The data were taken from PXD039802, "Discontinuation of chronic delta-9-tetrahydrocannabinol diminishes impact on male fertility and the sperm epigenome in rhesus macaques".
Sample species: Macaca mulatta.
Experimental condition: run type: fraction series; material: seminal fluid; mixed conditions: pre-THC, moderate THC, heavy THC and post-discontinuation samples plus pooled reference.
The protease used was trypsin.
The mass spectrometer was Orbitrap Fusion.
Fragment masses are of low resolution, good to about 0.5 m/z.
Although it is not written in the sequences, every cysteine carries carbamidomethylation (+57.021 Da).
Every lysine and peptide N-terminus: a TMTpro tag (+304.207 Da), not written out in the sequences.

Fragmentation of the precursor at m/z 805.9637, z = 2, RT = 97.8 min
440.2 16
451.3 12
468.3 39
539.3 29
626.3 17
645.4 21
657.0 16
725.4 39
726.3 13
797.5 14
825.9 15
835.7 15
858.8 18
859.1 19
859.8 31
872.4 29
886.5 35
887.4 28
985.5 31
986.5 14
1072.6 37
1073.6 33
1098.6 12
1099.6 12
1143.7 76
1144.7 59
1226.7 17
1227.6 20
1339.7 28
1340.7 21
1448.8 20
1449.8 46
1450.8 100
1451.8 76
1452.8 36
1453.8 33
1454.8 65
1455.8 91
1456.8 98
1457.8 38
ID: YAGEFLLQIPR (confidence 0.99)
Modifications: only the fixed ones
Bond coverage: 8 of 10
Observed mass: 1609.913 Da
Stretches of unproven order: G3-E4, P10-R11
Ions assigned:
  440.2 a_1
  468.3 b_1
  539.3 b_2
  626.3 y_5
  725.4 b_4
  726.3 b_4 isotope
  872.4 b_5
  886.5 y_7
  985.5 b_6
  986.5 b_6 isotope
  1072.6 y_9
  1098.6 b_7
  1143.7 y_10
  1144.7 y_10 isotope
  1226.7 b_8
  1339.7 b_9
  1340.7 b_9 isotope